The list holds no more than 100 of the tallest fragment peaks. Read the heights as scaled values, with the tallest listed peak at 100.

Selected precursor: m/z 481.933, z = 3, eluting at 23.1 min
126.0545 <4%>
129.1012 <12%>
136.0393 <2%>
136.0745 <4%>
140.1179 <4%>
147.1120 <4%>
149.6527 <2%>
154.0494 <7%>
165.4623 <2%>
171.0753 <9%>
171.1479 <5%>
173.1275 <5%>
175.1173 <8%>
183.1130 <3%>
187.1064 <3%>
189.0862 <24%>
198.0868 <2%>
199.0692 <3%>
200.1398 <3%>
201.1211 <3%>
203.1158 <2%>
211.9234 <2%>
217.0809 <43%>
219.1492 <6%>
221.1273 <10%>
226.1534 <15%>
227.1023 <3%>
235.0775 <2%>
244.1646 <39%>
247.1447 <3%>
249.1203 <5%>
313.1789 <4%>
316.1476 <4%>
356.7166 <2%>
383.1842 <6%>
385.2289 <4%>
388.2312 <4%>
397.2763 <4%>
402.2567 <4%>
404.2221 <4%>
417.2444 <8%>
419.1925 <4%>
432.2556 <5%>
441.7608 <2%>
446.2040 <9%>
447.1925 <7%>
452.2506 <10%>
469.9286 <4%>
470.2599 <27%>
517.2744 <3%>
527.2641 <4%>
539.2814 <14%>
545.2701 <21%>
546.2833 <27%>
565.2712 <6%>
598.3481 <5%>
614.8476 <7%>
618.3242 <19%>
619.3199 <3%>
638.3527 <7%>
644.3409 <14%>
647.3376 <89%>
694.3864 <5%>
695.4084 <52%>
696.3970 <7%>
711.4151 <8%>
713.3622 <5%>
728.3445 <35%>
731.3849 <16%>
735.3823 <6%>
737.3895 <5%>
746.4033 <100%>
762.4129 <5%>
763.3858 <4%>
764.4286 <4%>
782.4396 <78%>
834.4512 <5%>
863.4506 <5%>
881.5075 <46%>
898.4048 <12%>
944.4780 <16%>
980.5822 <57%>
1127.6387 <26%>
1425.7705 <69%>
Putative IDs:
1. QSTFVVSPKPEPK 99%
Molecular formula: C66H106N16O20; Monoisotopic mass: 1442.7769 Da; Matched intensity: 39%; Bonds covered: 11 of 12; Measured neutral mass: 1442.777 Da
Fragment assignments: 782.4396 (y7) | 980.5822 (y9) | 695.4084 (y6) | 881.5075 (y8) | 244.1646 (y2) | 470.2599 (y4) | 1127.6387 (y10) | 545.2701 (b5-H2O) | 226.1534 (y2-H2O) | 644.3409 (b6-H2O) | 129.1012 (y1-H2O) | 452.2506 (y4-H2O) | 446.2040 (b4-H2O) | 447.1925 (b4-NH3) | 614.8476 (y11++) | 432.2556 (y8-H2O++) | 598.3481 (y5) | 764.4286 (y7-H2O) | 147.1120 (y1) | 187.1064 (y3++) | 199.0692 (b2-NH3) | 198.0868 (b2-H2O)

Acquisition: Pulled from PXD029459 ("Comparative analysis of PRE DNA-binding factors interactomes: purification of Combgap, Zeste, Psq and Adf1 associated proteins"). Sampled organism(s): Drosophila melanogaster. Affinity purification coupled to mass spectrometry was used to identify proteins associated with four Polycomb Response Element DNA-binding factors (Combgap, Psq, Zeste and Adf1) in Drosophila. Nuclear extracts from S2 cells were immunoprecipitated with polyclonal antibodies against each factor or with non-immune rabbit IgG as a control, each in triplicate. Conditions of this sample: strain: S2 cells; material: nuclear extract; extract: immunoprecipitation eluate. The protease used was trypsin. For these measurements the instrument was Orbitrap Fusion Lumos.